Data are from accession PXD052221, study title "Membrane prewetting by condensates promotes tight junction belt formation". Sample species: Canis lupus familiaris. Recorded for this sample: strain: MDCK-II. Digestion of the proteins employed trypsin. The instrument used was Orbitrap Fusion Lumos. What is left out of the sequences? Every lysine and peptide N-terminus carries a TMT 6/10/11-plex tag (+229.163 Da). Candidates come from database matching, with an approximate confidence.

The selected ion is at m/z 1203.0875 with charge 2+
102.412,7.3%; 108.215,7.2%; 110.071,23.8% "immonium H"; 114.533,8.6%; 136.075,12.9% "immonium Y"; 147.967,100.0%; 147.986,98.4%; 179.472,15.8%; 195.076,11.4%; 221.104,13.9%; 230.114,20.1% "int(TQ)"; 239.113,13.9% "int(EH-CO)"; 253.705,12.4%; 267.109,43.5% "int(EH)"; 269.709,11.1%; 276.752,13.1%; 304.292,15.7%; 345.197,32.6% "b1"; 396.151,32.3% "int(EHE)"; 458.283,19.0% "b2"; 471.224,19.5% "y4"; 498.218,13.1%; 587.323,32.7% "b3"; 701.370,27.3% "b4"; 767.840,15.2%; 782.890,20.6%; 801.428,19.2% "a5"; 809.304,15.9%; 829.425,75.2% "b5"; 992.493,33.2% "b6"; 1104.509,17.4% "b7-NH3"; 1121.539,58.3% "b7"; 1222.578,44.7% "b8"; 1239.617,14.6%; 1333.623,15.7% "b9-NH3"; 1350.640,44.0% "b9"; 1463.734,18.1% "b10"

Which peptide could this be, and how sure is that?
DIENQYETQITQIEHEVS
Match confidence: very strong, 99%

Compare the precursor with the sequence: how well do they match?
Against the calculated m/z of 1203.0871, the error is +0.3 ppm.

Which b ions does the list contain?
b1, b2, b3, b4, b5, b6, b7, b8, b9 and b10.

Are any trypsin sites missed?
No, none.